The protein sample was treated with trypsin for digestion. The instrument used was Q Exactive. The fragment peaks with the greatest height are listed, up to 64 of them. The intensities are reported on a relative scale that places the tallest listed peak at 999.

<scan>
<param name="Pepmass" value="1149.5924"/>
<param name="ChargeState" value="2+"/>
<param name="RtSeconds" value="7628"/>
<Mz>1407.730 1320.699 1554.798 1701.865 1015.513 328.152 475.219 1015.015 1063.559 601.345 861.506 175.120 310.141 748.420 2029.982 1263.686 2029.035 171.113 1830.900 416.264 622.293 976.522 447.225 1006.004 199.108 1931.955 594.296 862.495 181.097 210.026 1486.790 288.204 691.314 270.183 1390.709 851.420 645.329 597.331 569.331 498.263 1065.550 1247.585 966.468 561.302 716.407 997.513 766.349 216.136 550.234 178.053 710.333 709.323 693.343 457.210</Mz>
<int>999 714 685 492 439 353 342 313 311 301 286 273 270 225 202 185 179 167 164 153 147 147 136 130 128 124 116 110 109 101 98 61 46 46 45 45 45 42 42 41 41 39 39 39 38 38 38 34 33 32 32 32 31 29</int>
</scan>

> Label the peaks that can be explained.
y13 = 1407.73 | y12 = 1320.70 | y14 = 1554.80 | y15 = 1701.87 | y18^2+i = 1015.51 | int. PTE = 328.15 | int. PTEF = 475.22 | y18^2 = 1015.02 | y9 = 1063.56 | y5 = 601.35 | y7 = 861.51 | y1 = 175.12 | int. PTE-18 = 310.14 | y6 = 748.42 | y11 = 1263.69 | y18 = 2029.04 | b2 = 171.11 | y16 = 1830.90 | y3 = 416.26 | int. PTEFF = 622.29 | y8 = 976.52 | y18-18^2 = 1006.00 | int. PT = 199.11 | y17 = 1931.96 | int. PT-18 = 181.10 | y2 = 288.20 | b3 = 270.18 | y13-17 = 1390.71 | y15^2 = 851.42 | b6 = 597.33 | a6 = 569.33 | y17^2 = 966.47 | int. PTEFFS = 709.32

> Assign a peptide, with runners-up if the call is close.
LGVPTEFFSGLSSDLFGQQIR
Confidence: 99%

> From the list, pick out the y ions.
y1, y2, y3, y5, y6, y7, y8, y9, y11, y12, y13, y14, y15, y16, y17 and y18.

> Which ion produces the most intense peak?
m/z 1407.730, ion y13, the last 13 residues (SGLSSDLFGQQIR), charge 1+.

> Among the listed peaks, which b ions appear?
b2, b3 and b6.

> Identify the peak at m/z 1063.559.
The m/z 1063.559 peak is y9, meaning the last 9 residues (SDLFGQQIR), charge 1+.